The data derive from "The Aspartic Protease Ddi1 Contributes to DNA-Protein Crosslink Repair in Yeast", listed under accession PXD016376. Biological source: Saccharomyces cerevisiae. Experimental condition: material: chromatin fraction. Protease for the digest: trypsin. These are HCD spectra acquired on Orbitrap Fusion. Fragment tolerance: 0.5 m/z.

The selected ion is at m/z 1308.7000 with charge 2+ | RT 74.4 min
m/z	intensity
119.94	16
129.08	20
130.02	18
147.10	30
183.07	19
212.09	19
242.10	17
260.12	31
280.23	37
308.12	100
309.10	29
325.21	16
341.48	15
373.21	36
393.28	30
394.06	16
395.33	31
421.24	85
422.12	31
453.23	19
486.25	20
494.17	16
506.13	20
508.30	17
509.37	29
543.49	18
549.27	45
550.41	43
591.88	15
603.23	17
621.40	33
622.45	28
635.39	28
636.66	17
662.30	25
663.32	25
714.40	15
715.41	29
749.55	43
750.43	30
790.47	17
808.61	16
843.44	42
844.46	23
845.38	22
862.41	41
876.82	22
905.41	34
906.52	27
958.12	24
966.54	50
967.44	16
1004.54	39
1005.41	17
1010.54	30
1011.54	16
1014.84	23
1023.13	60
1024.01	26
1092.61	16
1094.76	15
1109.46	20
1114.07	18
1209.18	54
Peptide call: LSPPIIQLQDVSFGYDENNLLLK [99%]
Calculated mass: 2615.3847 Da
Precursor mass error: +0.3 ppm
Matched intensity: 25%
Bonds covered: 11 of 22
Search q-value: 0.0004
Source protein: Protein GCN20 (GCN20, P43535)
Location: 527-549
Peak annotations: 147.10 = y_1+; 260.12 = y_2+; 373.21 = y_3+; 486.25 = y_4+; 714.40 = y_6+; 843.44 = y_7+; 395.33 = b_4+; 508.30 = b_5+; 621.40 = b_6+; 749.55 = b_7+; 862.41 = b_8+; 129.08 = y_1-H2O+; 242.10 = y_2-H2O+; 183.07 = b_2-H2O+; 280.23 = b_3-H2O+; 119.94 = F immonium